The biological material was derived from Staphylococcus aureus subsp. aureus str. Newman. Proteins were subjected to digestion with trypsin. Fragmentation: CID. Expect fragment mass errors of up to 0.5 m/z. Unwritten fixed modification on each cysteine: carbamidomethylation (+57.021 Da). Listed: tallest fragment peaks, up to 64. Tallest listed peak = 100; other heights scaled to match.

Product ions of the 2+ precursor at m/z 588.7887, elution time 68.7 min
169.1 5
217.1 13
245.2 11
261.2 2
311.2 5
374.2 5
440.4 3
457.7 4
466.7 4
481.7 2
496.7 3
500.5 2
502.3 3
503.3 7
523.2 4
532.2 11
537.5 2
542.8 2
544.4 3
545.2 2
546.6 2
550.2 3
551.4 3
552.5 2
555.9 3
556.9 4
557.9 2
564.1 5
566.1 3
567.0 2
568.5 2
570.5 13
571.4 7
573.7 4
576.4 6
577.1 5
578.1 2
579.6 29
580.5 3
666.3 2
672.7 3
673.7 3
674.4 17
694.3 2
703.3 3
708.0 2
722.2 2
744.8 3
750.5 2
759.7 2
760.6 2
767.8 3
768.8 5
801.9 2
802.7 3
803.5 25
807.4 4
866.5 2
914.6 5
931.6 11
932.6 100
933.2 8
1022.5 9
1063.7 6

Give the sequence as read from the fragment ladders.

With a charge of 2+, the precursor at m/z 588.7887 amounts to 1175.563 Da as a neutral molecule.

The y series is read from the C-terminus and starts from water plus a proton (19.018):
y 311.2: +292.2 = a gap, perhaps E + Y
y 440.4: +129.2 = E
y 674.4: +234.0 = a gap, perhaps A + Y, or F + S, or H + P, or M(+15.99) + S
y 803.5: +129.1 = E
y 932.6: +129.1 = E
y 1063.7: +131.1 = M
Step from the last y ion to MH+: 112.9 = L/I

b ladder (N-terminus first), start = proton (1.007):
b2 245.2: +244.2 = a gap, perhaps D + E, or F + P, or L/I + M, or M(+15.99) + P
b3 374.2: +129.0 = E
b4 503.3: +129.1 = E
b 866.5: +363.2 = an open gap
b 1022.5: +156.0 = a gap, perhaps R, or G + V
What is left from the last b ion to MH+ less water: 136.1 = an open gap

So far the sequence reads LMEE[234.0 Da]E[156.0 Da][136.1 Da], with masses in place of the unread parts. Mass does not tell L from I, so L stands for either.

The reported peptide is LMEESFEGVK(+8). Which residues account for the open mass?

SF weighs 234.100, for the gap of 234.0.
GV weighs 156.090, for the gap of 156.0.
K(+8) weighs 136.109, for the gap of 136.1.
Whole peptide: calculated 1175.562 Da, measured 1175.563.

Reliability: 0.99
What each peak is: 217.1 a2 | 245.2 b2 | 311.2 y3 | 374.2 b3 | 440.4 y4 | 503.3 b4 | 532.2 y9++ | 570.5 y5-NH3 | 579.6 p-H2O++ | 674.4 y6 | 803.5 y7 | 866.5 b7 | 914.6 y8-H2O | 932.6 y8 | 1022.5 b9 | 1063.7 y9